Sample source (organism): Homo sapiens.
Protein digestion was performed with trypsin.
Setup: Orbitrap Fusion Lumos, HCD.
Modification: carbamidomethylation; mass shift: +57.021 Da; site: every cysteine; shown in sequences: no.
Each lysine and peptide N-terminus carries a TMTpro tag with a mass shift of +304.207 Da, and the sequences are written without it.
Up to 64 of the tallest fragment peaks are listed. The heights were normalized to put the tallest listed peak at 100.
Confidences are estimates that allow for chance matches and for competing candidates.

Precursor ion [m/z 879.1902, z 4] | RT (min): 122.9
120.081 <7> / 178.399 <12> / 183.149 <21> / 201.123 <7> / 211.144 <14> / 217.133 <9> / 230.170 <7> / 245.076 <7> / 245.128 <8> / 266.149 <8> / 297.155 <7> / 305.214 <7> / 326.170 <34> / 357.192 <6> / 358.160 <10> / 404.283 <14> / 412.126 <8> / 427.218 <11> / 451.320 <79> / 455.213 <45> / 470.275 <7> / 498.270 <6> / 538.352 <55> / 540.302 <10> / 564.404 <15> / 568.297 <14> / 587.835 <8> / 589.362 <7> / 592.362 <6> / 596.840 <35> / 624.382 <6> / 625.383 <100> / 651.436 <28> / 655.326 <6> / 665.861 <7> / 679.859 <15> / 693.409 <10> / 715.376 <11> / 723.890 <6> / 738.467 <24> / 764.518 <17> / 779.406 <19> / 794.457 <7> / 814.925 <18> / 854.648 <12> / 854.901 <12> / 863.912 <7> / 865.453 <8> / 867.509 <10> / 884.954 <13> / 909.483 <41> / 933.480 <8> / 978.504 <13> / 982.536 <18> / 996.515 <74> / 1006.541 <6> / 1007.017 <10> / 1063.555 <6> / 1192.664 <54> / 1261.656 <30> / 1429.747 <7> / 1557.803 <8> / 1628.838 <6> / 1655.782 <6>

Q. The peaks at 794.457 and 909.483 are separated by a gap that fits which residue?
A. The distance between the peaks is 115.026, which fits the residue mass of aspartate (D), 115.027.

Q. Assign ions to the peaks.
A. 451.320: y1 +K, 538.352: y2 +S, 625.383: y3 +S, 738.467: y4 +L, 867.509: y5 +E, 982.536: y6 +D, 1192.664: y8 +PL, 596.840: y8(2+), 404.283: b1 +V, 592.362: b3 +ST, 693.409: b4 +T, 794.457: b5 +T, 909.483: b6 +D, 996.515: b7 +S, 1655.782: b13, 587.835: y8-18(2+), 978.504: b7-18, 1261.656: b10-98, 1429.747: b12-98, 1557.803: b13-98, 1628.838: b14-98, 183.149: internal-IP-28, 201.123: internal-LS, 211.144: internal-IP, 217.133: internal-PF-28, 245.076: internal-DE, 245.128: internal-PF, 297.155: internal-PAQ, 326.170: internal-PLD, 358.160: internal-LDE, 412.126: internal-S(ph)PF, 455.213: internal-PLDE, 568.297: internal-PLDEL, 655.326: internal-PLDELS, 120.081: imm(F), 305.214: intact tag

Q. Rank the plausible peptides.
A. VSTTTDSPVS(ph)PAQAAS(ph)PFIPLDELSSK (98%)

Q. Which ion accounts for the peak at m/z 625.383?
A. m/z 625.383, ion y3, the last 3 residues (SSK), charge 1+.